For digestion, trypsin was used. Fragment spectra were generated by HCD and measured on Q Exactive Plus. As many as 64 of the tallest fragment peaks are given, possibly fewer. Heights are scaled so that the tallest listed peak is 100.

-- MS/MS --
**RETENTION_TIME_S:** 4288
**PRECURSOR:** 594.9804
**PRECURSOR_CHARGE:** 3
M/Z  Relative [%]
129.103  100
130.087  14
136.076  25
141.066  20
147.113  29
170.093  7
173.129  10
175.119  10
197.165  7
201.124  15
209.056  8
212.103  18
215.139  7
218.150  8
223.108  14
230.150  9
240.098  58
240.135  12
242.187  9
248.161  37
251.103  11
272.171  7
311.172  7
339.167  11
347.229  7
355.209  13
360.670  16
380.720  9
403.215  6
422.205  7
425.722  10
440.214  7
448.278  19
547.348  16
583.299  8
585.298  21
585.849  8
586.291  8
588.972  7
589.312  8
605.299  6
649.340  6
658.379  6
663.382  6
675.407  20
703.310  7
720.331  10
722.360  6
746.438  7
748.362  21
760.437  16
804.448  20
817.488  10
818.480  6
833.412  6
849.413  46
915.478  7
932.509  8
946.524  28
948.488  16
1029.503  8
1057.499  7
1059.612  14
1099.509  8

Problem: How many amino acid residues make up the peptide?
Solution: Residue count: 15.

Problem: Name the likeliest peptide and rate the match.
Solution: {"EKEVHDLQEQVTVTK": "99%"}

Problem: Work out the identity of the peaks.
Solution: {"147.11": "y1", "248.16": "y2", "347.23": "y3", "448.28": "y4", "547.35": "y5", "675.41": "y6", "804.45": "y7", "932.51": "y8", "649.34": "y11++", "129.10": "y1-H2O", "130.09": "y1-NH3", "658.38": "y6-NH3", "915.48": "y8-NH3", "240.14": "b2-H2O", "605.30": "b5-H2O", "720.33": "b6-H2O", "360.67": "b6-H2O++", "833.41": "b7-H2O", "230.15": "a2", "588.97": "parent-H2O+++", "589.31": "parent-NH3+++"}

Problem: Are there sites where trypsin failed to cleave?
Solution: The enzyme failed to cut after K2, giving a count of 1.

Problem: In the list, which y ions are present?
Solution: y1, y2, y3, y4, y5, y6, y7, y8 and y11.

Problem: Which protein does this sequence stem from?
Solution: Synaptonemal complex protein 1 (Sycp1, Q62209), residues 472 to 486.